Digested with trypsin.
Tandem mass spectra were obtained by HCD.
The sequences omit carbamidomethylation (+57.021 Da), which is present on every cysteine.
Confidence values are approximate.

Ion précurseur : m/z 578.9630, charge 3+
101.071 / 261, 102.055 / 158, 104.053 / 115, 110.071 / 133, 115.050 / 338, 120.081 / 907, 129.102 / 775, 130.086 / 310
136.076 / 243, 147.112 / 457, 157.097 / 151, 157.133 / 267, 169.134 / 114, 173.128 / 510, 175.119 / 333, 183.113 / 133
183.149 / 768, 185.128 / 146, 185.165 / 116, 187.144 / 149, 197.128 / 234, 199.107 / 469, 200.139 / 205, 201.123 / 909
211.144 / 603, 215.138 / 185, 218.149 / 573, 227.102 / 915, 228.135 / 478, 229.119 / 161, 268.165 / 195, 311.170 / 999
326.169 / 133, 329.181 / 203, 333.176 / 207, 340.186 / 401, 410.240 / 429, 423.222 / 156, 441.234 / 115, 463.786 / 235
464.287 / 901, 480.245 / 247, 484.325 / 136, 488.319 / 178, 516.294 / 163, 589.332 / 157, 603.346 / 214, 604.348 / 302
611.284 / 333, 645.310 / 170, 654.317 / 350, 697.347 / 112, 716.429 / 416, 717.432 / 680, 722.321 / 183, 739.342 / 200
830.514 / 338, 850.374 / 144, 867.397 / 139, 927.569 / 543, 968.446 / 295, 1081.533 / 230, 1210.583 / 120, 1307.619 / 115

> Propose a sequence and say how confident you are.
(carb)-ALTVPELTQQMFDAK
Match confidence: almost certain, 99%

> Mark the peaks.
[(101.071, "immonium Q"), (102.055, "immonium E"), (104.053, "immonium M"), (115.050, "b1"), (120.081, "immonium F"), (129.102, "y1-H2O"), (130.086, "y1-NH3"), (147.112, "y1"), (169.134, "int(VP-CO)"), (187.144, "int(LT-CO)"), (197.128, "int(VP)"), (199.107, "int(PE-CO)"), (200.139, "a2"), (201.123, "y2-NH3"), (215.138, "int(LT)"), (218.149, "y2"), (227.102, "int(PE)"), (228.135, "b2"), (311.170, "b3-H2O"), (326.169, "int(VPE)"), (329.181, "b3"), (333.176, "y3"), (340.186, "int(PEL)"), (410.240, "b4-H2O"), (441.234, "int(PELT)"), (480.245, "y4"), (611.284, "y5"), (645.310, "y11-H2O 2+"), (654.317, "y11 2+"), (697.347, "int(PELTQQ)"), (722.321, "y6-NH3"), (739.342, "y6"), (850.374, "y7-NH3"), (867.397, "y7"), (968.446, "y8"), (1081.533, "y9"), (1210.583, "y10"), (1307.619, "y11")]